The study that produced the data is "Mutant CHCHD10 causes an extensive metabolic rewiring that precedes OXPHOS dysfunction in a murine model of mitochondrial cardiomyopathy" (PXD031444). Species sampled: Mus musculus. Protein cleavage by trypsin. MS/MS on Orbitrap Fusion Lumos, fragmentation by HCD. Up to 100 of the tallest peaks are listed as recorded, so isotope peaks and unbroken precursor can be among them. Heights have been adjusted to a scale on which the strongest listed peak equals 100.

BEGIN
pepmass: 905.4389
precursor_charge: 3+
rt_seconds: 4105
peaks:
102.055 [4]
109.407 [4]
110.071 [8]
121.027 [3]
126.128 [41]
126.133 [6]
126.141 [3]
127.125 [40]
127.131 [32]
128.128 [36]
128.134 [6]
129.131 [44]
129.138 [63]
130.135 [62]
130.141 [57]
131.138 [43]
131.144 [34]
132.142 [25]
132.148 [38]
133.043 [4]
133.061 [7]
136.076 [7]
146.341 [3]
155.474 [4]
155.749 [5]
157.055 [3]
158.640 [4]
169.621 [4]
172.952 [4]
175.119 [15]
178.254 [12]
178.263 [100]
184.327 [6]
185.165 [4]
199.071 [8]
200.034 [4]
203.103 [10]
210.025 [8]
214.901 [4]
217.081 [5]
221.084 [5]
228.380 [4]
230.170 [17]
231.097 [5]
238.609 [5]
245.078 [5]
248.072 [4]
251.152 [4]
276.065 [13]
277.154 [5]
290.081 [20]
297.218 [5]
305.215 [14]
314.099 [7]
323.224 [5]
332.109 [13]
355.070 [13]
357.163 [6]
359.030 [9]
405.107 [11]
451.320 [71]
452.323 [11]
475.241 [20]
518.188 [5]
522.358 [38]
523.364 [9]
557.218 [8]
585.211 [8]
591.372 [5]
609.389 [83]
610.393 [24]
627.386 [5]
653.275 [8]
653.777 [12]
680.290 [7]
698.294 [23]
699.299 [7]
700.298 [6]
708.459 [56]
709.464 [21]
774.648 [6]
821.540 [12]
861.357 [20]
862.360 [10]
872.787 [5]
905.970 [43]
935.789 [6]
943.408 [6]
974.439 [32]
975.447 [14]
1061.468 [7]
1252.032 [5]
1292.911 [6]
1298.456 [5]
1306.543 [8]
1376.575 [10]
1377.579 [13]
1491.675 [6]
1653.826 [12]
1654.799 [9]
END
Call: TEGC(cam)HLYLSEDALDC(cam)EIVSAK(tmtpro) (prob. 99%)
Modifications: carbamidomethylation on C4, carbamidomethylation on C15 and a TMTpro tag on K21
Matched intensity: 75%
Source protein: Adenylyl cyclase-associated protein 2 (Cap2, Q9CYT6)
Organism: Mus musculus
Measured neutral mass: 2713.295 Da
Residues the ladder does not order: T1-E2, G3-H5, E10-D11, L13-E16
Peaks accounted for: 102.055 is Imm-E, 110.071 is Imm-H, 126.128 is tag reporter, 126.133 is tag reporter, 127.125 is tag reporter, 127.131 is tag reporter, 128.128 is tag reporter, 128.134 is tag reporter, 129.131 is tag reporter, 129.138 is tag reporter, 130.135 is tag reporter, 130.141 is tag reporter, 131.138 is tag reporter, 131.144 is tag reporter, 132.142 is tag reporter, 132.148 is tag reporter, 133.043 is Imm-C(cam), 136.076 is Imm-Y, 199.071 is internal SE-H2O, 203.103 is a2, 217.081 is internal SE, 231.097 is b2, 245.078 is internal ED, 248.072 is internal DC(cam)-CO, 251.152 is internal HL, 276.065 is internal DC(cam), 277.154 is internal LY, 290.081 is internal C(cam)E, 305.215 is whole tag, 314.099 is internal SED-H2O, 332.109 is internal SED, 405.107 is internal DC(cam)E, 451.320 is y1, 452.323 is y1 isotope, 518.188 is internal LDC(cam)E, 522.358 is y2, 523.364 is y2 isotope, 557.218 is a5, 585.211 is b5, 591.372 is y3-H2O, 609.389 is y3, 610.393 is y3 isotope, 653.275 is b11++, 653.777 is b11++ isotope, 680.290 is b6-H2O, 698.294 is b6, 699.299 is b6 isotope, 708.459 is y4, 709.464 is y4 isotope, 821.540 is y5, 861.357 is b7, 862.360 is b7 isotope, 974.439 is b8, 975.447 is b8 isotope, 1061.468 is b9, 1376.575 is b12, 1377.579 is b12 isotope, 1653.826 is y12